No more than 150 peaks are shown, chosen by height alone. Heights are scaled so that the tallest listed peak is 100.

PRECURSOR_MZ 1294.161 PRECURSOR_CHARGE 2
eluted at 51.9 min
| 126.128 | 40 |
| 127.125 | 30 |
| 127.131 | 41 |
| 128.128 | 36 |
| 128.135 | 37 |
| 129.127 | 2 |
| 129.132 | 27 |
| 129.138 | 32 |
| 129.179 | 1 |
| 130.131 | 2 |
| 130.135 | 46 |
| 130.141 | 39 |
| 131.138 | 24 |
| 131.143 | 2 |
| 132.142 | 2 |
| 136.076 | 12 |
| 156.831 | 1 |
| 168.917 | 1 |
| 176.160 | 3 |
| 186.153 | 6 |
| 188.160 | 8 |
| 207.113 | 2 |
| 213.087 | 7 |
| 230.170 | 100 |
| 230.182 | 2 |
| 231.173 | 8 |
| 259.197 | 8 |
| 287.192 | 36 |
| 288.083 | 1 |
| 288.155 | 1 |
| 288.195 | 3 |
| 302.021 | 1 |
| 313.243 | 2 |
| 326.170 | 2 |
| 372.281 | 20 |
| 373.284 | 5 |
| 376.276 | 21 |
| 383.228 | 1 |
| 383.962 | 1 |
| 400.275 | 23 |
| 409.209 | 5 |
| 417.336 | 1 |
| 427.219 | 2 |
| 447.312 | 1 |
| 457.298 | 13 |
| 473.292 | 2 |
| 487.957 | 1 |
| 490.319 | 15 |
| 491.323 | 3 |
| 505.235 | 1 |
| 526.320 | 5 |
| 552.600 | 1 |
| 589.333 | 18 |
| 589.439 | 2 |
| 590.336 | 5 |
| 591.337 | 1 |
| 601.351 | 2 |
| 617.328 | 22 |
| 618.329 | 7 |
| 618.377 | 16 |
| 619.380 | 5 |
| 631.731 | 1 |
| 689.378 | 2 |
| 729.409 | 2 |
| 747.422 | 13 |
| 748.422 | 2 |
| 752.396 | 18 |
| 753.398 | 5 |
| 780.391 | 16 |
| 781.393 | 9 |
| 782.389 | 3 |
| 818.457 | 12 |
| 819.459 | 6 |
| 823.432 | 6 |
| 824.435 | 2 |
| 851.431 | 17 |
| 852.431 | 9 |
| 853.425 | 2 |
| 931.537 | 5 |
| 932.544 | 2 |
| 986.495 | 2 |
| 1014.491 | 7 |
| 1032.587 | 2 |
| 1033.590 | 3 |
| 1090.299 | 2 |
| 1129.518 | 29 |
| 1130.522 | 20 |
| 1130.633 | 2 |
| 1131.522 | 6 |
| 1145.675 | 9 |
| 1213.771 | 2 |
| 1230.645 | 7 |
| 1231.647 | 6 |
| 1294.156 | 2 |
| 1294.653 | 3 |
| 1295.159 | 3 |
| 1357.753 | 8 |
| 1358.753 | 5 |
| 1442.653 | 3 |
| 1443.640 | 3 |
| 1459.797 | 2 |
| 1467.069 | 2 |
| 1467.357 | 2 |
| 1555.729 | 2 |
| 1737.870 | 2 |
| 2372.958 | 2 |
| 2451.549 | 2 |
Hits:
#1 (tmt)-GIGC(cam)YAYDTPDLTLAEQNK(tmt) 99%
Modifications: a TMT 6/10/11-plex tag on the N-terminus, carbamidomethylation on C4 and a TMT 6/10/11-plex tag on K19
Elemental formula: C108[13C]8H181N25[15N]2O37S
Calculated monoisotopic mass: 2586.3041 Da
Intensity explained: 91%
Neutral mass: 2586.307 Da
Order not fixed by the main ion series: P10-D11
Peaks accounted for: y1+ at 376.276, y2+ at 490.319, y3+ at 618.377, y4+ at 747.422, y5+ at 818.457, y6+ at 931.537, y7+ at 1032.587, y8+ at 1145.675, y10+ at 1357.753, b1+ at 287.192, b2+ at 400.275, b3+ at 457.298, b4+ at 617.328, b5+ at 780.391, b6+ at 851.431, b7+ at 1014.491, b8+ at 1129.518, b11+ at 1442.653, b12+ at 1555.729, y2-NH3+ at 473.292, y3-NH3+ at 601.351, y4-H2O+ at 729.409, a1+ at 259.197, a2+ at 372.281, a4+ at 589.333, a5+ at 752.396, a6+ at 823.432, a7+ at 986.495, prec++ at 1294.156, internal PD at 213.087, internal PDL at 326.170, internal TPDL at 427.219, imm(Y) at 136.076, whole tag at 230.170, reporter at 126.128, reporter at 127.125, reporter at 127.131, reporter at 128.128, reporter at 128.135, reporter at 129.127, reporter at 129.132, reporter at 129.138, reporter at 130.131, reporter at 130.135, reporter at 130.141, reporter at 131.138, reporter at 131.143, reporter isotope at 132.142, whole tag isotope at 231.173, b1+ isotope at 288.195, a2+ isotope at 373.284, y2+ isotope at 491.323, a4+ isotope at 590.336, a4+ 2nd isotope at 591.337, b4+ isotope at 618.329, y3+ isotope at 619.380, y4+ isotope at 748.422, a5+ isotope at 753.398, b5+ isotope at 781.393, b5+ 2nd isotope at 782.389, y5+ isotope at 819.459, a6+ isotope at 824.435, b6+ isotope at 852.431, y6+ isotope at 932.544, b8+ isotope at 1130.522, b8+ 2nd isotope at 1131.522, prec++ isotope at 1294.653, prec++ 2nd isotope at 1295.159, y10+ isotope at 1358.753

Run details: The biological material was derived from Mus musculus. The sample: strain: C57BL/6 background; material: tibialis anterior muscle; health: mixed: healthy and Duchenne muscular dystrophy models; time: 80 weeks of age; multiplexed genotypes: wild type, mdx, mdx52 (3 mice each); fraction: IEF fraction 08. Digestion of the proteins employed trypsin. MS2 spectra: HCD, acquired on Q Exactive.